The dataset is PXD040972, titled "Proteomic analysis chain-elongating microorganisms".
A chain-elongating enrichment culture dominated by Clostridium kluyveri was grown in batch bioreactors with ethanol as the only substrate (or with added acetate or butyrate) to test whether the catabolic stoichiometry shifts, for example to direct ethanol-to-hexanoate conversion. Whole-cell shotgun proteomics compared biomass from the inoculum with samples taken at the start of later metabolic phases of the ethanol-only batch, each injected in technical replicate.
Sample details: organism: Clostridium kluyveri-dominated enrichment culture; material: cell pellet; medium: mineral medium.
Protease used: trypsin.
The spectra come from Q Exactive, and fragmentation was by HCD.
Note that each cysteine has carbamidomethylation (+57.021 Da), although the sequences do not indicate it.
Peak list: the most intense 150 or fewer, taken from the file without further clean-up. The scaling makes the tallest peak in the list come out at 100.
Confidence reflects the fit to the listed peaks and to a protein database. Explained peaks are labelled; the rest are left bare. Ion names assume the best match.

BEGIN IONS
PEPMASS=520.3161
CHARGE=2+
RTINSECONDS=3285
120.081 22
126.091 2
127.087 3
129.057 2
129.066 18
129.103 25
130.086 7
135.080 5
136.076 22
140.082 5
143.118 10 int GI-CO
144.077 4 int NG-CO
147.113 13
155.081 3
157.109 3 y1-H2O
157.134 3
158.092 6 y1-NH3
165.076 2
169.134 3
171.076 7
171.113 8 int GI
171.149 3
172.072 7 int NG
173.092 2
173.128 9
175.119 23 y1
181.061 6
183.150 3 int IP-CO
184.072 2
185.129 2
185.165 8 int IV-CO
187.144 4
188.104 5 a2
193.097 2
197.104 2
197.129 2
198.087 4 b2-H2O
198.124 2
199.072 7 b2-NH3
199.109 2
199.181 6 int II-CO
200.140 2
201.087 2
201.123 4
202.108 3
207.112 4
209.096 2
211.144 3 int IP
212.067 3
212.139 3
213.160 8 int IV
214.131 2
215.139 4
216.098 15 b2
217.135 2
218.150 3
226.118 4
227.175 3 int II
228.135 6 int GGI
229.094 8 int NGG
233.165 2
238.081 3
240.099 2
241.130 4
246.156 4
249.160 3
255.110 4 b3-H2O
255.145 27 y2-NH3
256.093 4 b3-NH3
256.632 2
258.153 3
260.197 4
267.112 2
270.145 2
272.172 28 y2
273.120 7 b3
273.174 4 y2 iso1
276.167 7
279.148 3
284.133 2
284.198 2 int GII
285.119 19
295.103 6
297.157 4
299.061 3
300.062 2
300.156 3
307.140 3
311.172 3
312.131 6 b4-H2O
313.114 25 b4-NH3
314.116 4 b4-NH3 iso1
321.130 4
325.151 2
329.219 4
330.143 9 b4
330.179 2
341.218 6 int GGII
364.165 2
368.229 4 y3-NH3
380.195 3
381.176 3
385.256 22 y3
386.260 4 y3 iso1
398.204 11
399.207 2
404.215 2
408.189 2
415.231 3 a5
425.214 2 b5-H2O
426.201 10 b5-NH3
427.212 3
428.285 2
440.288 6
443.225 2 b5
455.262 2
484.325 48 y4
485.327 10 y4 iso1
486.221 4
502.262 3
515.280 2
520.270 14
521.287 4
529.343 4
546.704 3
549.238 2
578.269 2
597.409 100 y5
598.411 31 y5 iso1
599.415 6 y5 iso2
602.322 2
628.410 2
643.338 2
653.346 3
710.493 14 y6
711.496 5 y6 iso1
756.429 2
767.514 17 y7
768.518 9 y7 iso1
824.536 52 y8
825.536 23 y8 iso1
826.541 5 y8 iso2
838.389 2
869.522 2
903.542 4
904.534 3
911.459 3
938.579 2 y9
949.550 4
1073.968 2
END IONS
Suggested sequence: TNGGIIVIPR - 0.99
Modified residues: none
Theoretical neutral mass: 1038.6186 Da
Precursor error: -0.9 ppm
Intensity explained: 60%
Bonds covered: 9 of 9
Measured neutral mass: 1038.618 Da
Residues whose order the peaks leave open: none